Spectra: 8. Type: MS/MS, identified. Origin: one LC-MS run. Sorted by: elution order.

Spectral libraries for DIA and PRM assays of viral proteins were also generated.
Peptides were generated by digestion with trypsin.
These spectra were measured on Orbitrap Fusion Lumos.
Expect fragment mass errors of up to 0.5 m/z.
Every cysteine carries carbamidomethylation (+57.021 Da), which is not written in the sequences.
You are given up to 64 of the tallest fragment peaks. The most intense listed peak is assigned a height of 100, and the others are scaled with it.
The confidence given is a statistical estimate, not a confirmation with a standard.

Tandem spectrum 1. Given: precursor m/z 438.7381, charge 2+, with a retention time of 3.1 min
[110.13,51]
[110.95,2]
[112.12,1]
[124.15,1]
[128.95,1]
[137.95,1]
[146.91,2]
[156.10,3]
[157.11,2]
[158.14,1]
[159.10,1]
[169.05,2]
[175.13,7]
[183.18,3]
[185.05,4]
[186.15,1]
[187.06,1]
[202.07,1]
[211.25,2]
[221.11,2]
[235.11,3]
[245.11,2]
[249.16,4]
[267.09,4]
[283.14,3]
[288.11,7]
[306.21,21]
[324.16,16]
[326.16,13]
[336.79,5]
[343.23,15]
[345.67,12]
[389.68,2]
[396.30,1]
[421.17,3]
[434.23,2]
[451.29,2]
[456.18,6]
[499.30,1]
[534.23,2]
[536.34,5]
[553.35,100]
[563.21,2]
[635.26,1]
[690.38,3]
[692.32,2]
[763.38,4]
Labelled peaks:
  175.13 y1
  343.23 y3
  456.18 y4
  553.35 y5
  690.38 y6
  345.67 y6++
  324.16 b3
  421.17 b4
  534.23 b5
  326.16 y3-NH3
  536.34 y5-NH3
  306.21 b3-H2O
  110.13 H immonium
Interpretation: GEHPLPAR [99%]
Backbone bonds with an ion: 5 of 7
Neutral mass: 875.462 Da

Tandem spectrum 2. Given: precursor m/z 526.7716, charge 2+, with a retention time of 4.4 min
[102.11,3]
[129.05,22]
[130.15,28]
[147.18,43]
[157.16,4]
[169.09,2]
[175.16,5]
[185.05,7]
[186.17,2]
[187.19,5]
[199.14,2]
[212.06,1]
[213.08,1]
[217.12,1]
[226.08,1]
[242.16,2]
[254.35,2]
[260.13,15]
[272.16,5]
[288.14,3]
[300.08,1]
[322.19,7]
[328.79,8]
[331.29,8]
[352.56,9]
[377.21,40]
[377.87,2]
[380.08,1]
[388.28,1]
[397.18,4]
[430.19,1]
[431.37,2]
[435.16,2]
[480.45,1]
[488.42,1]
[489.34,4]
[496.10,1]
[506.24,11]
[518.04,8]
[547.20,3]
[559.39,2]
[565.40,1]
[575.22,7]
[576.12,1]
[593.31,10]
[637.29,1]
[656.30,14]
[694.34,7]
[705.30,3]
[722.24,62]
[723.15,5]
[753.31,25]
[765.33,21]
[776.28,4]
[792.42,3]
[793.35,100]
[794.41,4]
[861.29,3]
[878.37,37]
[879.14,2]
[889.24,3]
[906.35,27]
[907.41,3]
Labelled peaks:
  147.18 y1
  260.13 y2
  331.29 y3
  547.20 y5
  272.16 b2
  506.24 b4
  593.31 b5
  722.24 b6
  793.35 b7
  906.35 b8
  130.15 y1-NH3
  489.34 b4-NH3
  575.22 b5-H2O
  705.30 b6-NH3
  776.28 b7-NH3
  694.34 a6
  765.33 a7
  129.05 a1 or y1-H2O
  576.12 b5-H2O isotope
  723.15 b6 isotope
  794.41 b7 isotope
  907.41 b8 isotope
Interpretation: RDYASEAIK [99%]
Backbone bonds with an ion: 6 of 8
Neutral mass: 1051.529 Da

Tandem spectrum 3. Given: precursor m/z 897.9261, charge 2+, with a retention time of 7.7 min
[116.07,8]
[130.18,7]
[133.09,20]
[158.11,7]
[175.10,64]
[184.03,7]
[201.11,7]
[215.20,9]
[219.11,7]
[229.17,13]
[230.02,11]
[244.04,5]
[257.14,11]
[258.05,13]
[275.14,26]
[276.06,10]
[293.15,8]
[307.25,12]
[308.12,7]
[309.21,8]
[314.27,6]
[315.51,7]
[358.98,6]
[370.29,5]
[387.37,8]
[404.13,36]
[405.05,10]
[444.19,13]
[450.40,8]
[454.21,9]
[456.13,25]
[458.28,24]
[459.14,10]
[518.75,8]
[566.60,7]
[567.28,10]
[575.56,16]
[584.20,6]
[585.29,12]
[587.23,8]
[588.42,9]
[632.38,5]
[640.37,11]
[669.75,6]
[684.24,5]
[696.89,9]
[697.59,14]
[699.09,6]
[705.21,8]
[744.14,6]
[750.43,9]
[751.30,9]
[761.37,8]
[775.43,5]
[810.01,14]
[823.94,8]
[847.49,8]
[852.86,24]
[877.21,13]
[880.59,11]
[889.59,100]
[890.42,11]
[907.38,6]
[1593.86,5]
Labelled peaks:
  175.10 y1
  387.37 y3
  458.28 y4
  587.23 y5
  750.43 y6
  518.75 y8++
  575.56 y9++
  275.14 b2
  404.13 b3
  158.11 y1-NH3
  370.29 y3-NH3
  258.05 b2-NH3
  133.09 a1
  257.14 y2-NH3 or b2-H2O
  405.05 b3 isotope
  459.14 y4 isotope
Interpretation: CNELENERYEAIVR [99%]
Backbone bonds with an ion: 9 of 13
Neutral mass: 1793.838 Da

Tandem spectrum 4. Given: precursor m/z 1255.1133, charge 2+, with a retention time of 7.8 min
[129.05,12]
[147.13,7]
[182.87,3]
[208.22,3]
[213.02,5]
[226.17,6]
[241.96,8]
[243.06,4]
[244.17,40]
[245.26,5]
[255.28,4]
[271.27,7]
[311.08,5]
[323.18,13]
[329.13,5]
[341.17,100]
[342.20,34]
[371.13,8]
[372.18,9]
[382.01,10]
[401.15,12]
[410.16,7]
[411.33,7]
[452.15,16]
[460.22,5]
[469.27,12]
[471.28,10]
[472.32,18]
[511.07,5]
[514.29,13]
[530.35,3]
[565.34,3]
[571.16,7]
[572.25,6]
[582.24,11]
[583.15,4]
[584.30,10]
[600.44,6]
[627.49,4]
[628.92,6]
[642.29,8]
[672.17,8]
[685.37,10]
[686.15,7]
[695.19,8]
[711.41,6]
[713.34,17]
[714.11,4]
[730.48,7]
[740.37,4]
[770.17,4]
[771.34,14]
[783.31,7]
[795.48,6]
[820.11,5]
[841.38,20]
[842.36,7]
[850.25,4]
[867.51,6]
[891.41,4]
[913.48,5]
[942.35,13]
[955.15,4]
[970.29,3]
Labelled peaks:
  147.13 y1
  244.17 y2
  341.17 y3
  469.27 y4
  271.27 b3
  471.28 b5
  713.34 b7
  841.38 b8
  129.05 y1-H2O
  226.17 y2-H2O
  323.18 y3-H2O
  452.15 y4-NH3
  582.24 b6-H2O
  685.37 a7
  583.15 b6-H2O isotope
  842.36 b8 isotope
Interpretation: KAAAEELQEAAGAGDGATENGVQPPK [90%]
Backbone bonds with an ion: 8 of 25
Neutral mass: 2508.212 Da

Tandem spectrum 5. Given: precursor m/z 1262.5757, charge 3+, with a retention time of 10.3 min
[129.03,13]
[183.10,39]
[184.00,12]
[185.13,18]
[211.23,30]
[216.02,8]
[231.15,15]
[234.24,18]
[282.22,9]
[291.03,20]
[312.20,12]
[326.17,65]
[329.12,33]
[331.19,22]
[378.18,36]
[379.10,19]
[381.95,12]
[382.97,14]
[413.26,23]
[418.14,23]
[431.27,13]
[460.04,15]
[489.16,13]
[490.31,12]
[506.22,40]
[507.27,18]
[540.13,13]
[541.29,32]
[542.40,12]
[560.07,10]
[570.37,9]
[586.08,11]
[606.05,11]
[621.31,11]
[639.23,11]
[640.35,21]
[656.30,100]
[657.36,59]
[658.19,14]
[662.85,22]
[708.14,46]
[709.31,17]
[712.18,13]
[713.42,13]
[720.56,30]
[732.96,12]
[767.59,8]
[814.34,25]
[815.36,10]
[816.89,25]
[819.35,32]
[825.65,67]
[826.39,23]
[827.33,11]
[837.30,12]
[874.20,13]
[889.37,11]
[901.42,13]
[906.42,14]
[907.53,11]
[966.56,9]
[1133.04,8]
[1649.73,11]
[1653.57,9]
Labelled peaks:
  234.24 y2
  291.03 y3
  378.18 y4
  506.22 y5
  621.31 y6
  708.14 y7
  720.56 y13++
  1649.73 y15
  825.65 y15++
  329.12 b3
  541.29 b5
  656.30 b6
  819.35 b7
  1653.57 b16
  216.02 y2-H2O
  489.16 y5-NH3
  639.23 b6-NH3
  889.37 b8-NH3
  129.03 y1-H2O or a1
  906.42 b8 or b18++
  507.27 y5 isotope
  542.40 b5 isotope
  709.31 y7 isotope
Interpretation: RGDVIDYSSSGVSTNDASPLDPITEEDEKSDQSGSK [90%]
Backbone bonds with an ion: 13 of 35
Neutral mass: 3784.705 Da

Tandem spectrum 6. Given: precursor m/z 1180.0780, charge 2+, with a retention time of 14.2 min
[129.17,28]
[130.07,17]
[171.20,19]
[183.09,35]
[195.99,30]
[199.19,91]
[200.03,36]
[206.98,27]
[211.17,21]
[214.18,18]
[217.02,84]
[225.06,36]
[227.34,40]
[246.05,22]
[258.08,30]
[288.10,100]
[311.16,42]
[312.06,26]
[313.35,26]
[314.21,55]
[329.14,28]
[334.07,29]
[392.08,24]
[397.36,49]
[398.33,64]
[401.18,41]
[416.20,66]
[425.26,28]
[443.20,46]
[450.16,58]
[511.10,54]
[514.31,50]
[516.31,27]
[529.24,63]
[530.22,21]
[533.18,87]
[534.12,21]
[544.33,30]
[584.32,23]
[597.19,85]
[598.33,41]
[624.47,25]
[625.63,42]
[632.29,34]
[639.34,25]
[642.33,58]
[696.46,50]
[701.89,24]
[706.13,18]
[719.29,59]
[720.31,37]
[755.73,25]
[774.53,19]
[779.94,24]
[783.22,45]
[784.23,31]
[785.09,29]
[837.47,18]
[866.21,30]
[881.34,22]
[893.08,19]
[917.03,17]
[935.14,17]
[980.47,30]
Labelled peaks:
  450.16 y4
  597.19 y5
  696.46 y6
  783.22 y7
  314.21 b3
  443.20 b4
  514.31 b5
  642.33 b6
  129.17 y1-H2O
  425.26 b4-H2O
  199.19 a2
  598.33 y5 isotope
Interpretation: LISEAQIQEFGVNFSVM[Oxidation]SSEK [99%]
Backbone bonds with an ion: 8 of 20
Neutral mass: 2358.141 Da

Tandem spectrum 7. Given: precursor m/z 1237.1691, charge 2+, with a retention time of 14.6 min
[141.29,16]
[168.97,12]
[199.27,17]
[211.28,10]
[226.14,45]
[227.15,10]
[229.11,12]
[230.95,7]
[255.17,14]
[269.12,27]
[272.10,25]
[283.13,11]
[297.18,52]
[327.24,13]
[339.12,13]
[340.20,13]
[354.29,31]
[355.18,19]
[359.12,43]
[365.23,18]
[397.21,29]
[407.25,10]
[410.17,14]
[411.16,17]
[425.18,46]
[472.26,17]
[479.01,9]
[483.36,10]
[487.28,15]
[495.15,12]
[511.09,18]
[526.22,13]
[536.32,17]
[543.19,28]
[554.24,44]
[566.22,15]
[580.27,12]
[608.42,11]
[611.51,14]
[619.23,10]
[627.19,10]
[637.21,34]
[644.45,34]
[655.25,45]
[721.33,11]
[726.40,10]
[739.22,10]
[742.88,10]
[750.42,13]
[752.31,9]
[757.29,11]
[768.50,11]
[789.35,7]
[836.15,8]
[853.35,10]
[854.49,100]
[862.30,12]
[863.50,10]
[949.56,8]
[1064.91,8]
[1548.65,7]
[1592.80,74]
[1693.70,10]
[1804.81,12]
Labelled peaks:
  272.10 y2
  359.12 y3
  472.26 y4
  543.19 y5
  644.45 y6
  757.29 y7
  854.49 y8
  1592.80 y16
  227.15 b2
  580.27 b7
  255.17 y2-NH3
  526.22 y5-NH3
  627.19 y6-NH3
  949.56 y9-H2O
  1804.81 y18-H2O
  199.27 a2
  752.31 a9
  853.35 a10
Interpretation: LLPAGAGAETPGAESSPLPLTALSPR [90%]
Backbone bonds with an ion: 10 of 25
Neutral mass: 2472.324 Da

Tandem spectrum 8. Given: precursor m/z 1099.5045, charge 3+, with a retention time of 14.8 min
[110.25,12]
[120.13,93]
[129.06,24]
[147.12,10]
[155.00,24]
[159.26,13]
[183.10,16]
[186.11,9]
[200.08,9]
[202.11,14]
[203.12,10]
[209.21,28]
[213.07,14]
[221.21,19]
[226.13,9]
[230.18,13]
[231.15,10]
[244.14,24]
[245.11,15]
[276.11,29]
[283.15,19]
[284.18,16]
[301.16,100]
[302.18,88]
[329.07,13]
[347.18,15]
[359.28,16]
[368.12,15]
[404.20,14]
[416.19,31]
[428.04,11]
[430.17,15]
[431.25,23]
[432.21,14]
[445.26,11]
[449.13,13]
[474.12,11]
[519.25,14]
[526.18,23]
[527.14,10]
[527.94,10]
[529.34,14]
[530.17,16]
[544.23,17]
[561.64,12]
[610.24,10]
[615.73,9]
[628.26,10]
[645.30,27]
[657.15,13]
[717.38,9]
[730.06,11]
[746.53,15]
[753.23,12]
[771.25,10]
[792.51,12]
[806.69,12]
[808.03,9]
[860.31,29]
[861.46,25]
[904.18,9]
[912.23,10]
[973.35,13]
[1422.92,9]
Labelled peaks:
  147.12 y1
  244.14 y2
  301.16 y3
  416.19 y4
  544.23 y5
  645.30 y6
  860.31 y8
  973.35 y9
  806.69 y14++
  129.06 y1-H2O
  226.13 y2-H2O
  283.15 y3-H2O
  628.26 y6-NH3
  155.00 b2-H2O
  430.17 b5-H2O
  529.34 b6-H2O
  519.25 a6
  120.13 F immonium
Interpretation: ATFAGVQTEDWGQFM[Oxidation]HICDIINTTQDGPK [90%]
Backbone bonds with an ion: 9 of 28
Neutral mass: 3295.492 Da